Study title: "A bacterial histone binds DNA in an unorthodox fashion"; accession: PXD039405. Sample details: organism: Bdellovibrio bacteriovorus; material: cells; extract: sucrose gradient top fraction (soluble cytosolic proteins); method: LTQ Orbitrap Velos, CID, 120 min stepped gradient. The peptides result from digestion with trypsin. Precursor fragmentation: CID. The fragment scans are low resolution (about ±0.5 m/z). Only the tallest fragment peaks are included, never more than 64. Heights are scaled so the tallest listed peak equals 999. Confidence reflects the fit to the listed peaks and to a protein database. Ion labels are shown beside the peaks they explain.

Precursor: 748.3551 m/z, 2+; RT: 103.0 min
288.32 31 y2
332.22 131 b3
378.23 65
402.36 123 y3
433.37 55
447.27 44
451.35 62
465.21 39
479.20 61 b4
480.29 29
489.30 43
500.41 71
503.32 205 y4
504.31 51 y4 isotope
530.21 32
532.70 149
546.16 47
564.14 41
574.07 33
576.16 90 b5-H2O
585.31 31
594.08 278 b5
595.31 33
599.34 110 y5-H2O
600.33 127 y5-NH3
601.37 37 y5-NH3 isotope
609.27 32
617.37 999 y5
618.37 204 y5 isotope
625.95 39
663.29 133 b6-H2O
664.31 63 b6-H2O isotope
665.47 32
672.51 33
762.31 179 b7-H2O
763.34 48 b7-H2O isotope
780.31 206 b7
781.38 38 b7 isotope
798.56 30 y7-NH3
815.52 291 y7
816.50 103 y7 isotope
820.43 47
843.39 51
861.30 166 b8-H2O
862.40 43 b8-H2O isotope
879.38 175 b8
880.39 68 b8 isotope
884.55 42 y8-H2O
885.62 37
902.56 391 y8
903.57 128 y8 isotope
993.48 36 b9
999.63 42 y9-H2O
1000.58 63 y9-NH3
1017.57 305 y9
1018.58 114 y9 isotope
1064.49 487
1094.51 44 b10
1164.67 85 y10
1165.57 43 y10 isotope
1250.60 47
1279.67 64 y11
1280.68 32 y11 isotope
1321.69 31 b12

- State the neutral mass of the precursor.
  Subtract 1.00728 from the m/z and multiply the result by 2: 1494.696 Da.

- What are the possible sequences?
  SEDFDSVVNTNLR
Est. probability: 0.99

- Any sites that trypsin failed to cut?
  It has none.

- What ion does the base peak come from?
  What appears at m/z 617.37 is y5, namely the last 5 residues (NTNLR), charge 1+.

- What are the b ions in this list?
  b3, b4, b5, b7, b8, b9, b10 and b12.

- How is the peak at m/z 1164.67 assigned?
  m/z 1164.67 = y10; the last 10 residues (FDSVVNTNLR), charge 1+.